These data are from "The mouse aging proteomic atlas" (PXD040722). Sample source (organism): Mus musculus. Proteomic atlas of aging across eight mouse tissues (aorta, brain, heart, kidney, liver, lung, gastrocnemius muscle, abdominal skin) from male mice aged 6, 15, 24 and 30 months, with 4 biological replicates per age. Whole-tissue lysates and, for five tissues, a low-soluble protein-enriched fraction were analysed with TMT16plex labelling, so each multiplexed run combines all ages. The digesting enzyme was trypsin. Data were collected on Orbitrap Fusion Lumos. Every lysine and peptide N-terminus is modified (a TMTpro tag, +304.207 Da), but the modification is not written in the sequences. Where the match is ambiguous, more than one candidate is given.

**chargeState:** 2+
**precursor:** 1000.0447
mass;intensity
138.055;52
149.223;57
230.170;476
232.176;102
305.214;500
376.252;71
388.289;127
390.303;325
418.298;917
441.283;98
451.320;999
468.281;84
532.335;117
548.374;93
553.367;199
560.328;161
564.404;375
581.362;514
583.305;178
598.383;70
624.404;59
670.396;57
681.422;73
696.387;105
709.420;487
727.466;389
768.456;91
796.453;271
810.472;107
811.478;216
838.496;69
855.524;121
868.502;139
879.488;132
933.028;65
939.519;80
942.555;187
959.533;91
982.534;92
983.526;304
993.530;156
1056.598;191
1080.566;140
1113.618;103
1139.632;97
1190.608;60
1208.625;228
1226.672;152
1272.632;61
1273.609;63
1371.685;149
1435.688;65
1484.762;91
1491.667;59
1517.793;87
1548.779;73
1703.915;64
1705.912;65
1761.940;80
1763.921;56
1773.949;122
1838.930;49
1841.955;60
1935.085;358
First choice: LYQSM(+15.99)NSQYLK
Confidence in the match: 99%
Close rivals: nothing close
Modified residues: oxidation on M5
Intensity explained: 63%
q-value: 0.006
Source protein: Lysosomal protective protein (Ctsa, P16675)
Protein positions: 367-377
Protein's organism: Mus musculus
Order taken from the database: none
Peaks accounted for: 305.214 cleaved tag; 390.303 a1; 418.298 b1; 451.320 y1; 553.367 a2; 564.404 y2; 581.362 b2; 681.422 a3; 709.420 b3; 727.466 y3; 768.456 a4; 796.453 b4; 838.496 y4-NH3; 855.524 y4; 879.488 b5-CH4SO; 942.555 y5; 993.530 b6-CH4SO; 1056.598 y6; 1080.566 b7-CH4SO; 1139.632 y7-CH4SO; 1208.625 b8-CH4SO; 1226.672 y8-CH4SO; 1272.632 b8; 1371.685 b9-CH4SO; 1435.688 b9; 1484.762 b10-CH4SO; 1517.793 y10-CH4SO; 1548.779 b10